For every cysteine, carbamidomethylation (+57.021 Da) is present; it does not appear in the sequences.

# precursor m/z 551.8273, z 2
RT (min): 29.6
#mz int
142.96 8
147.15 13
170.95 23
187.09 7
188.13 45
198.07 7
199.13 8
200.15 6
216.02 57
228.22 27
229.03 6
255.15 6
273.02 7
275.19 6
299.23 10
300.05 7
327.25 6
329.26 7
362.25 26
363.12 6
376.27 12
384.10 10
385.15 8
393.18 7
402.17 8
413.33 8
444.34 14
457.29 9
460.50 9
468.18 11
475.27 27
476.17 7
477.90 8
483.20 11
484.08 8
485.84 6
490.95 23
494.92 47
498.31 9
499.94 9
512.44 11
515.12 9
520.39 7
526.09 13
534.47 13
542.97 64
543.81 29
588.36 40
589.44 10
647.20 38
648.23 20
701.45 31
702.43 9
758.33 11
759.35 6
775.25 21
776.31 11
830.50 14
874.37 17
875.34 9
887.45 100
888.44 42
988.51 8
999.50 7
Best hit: NTGEIILSKK (prob. 0.99)
Molecular formula: C48H87N13O16
Monoisotopic mass: 1101.6394 Da
Protein's organism: Filifactor alocis
Neutral mass: 1101.640 Da
Assignments: 887.45 -> y8; 542.97 -> p-H2O^2+; 216.02 -> b2; 494.92 -> y9^2+; 188.13 -> a2; 888.44 -> y8 13C; 588.36 -> y5; 701.45 -> y6; 475.27 -> y4; 362.25 -> y3; 444.34 -> y8^2+; 830.50 -> y7; 147.15 -> y1; 589.44 -> y5 13C; 384.10 -> b4-H2O; 702.43 -> y6 13C; 457.29 -> y4-H2O; 515.12 -> b5; 402.17 -> b4; 199.13 -> b2-NH3; 988.51 -> y9; 476.17 -> y4 13C; 273.02 -> b3; 198.07 -> b2-H2O; 363.12 -> y3 13C; 255.15 -> b3-H2O; 275.19 -> y2; 485.84 -> y9-H2O^2+

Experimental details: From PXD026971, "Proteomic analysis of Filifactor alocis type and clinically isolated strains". Sample from Filifactor alocis. Recorded for this sample: material: cells; medium: fastidious anaerobe agar; time: 3 days; extract: tryptic digest (PreOmics iST). Proteins were subjected to digestion with trypsin. For these measurements the instrument was Orbitrap Fusion and fragmentation was done by HCD. Fragments were measured at unit resolution, so match them within 0.5 m/z.